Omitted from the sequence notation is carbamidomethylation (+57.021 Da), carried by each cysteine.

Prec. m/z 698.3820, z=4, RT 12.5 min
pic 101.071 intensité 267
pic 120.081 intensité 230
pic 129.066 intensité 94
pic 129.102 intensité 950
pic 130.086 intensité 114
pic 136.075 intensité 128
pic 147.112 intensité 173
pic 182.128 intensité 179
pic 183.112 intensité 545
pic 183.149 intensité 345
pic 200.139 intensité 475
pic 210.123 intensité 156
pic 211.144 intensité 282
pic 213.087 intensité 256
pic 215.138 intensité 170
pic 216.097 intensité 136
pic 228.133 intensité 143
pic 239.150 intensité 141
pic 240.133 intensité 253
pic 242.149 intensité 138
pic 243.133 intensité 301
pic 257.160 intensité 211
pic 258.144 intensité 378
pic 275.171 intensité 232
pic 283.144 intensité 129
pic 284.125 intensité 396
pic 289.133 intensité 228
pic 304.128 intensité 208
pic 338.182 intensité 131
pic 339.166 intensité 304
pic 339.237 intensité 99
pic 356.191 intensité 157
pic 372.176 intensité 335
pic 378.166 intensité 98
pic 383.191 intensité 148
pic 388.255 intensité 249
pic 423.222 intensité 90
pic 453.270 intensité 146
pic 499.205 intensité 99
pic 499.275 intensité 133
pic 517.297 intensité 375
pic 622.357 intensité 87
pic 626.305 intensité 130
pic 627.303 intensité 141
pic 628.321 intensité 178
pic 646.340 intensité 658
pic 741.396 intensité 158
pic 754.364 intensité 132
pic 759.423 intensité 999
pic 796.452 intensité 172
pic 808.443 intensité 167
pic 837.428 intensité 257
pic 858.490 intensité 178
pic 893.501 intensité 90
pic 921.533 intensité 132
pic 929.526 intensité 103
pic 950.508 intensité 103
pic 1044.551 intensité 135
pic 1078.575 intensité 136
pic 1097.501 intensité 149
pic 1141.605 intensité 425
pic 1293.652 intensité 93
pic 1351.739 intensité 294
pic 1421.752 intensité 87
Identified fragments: a1 101.071, y1-H2O 129.102, y1-NH3 130.086, y1 147.112, int(PL-CO) 183.149, a2 200.139, b2-H2O 210.123, int(PL) 211.144, int(PD) 213.087, int(LE-CO) 215.138, int(SQ) 216.097, b2 228.133, int(LQ) 242.149, int(LE) 243.133, y2-H2O 257.160, y2-NH3 258.144, y2 275.171, int(PDA) 284.125, int(CK) 289.133, b3-H2O 338.182, b3-NH3 339.166, int(KPL) 339.237, b3 356.191, int(LEE) 372.176, int(PDAV) 383.191, y3 388.255, int(PLPD) 423.222, int(PLLE) 453.270, y4 517.297, b5-H2O 626.305, y5-H2O 628.321, y5 646.340, y6 759.423, b7-NH3 837.428, y7 858.490, y8 929.526, b8-NH3 950.508, y9 1044.551, b9-H2O 1078.575, y10 1141.605, b11-H2O 1293.652, y12 1351.739, b12-H2O 1421.752
Call: QVQCKPLLESQKPLPDAVLEELQK
Probability correct: 99%
Modified residues: only the fixed ones; Elemental formula: C123H208N32O39S; Monoisotopic mass: 2789.4997 Da; Error: -0.3 ppm; Explained intensity: 76%; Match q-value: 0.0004

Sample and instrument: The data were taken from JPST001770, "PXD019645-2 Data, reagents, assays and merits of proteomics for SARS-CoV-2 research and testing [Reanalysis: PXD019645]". Digestion enzyme: trypsin. The instrument used was Orbitrap Fusion Lumos.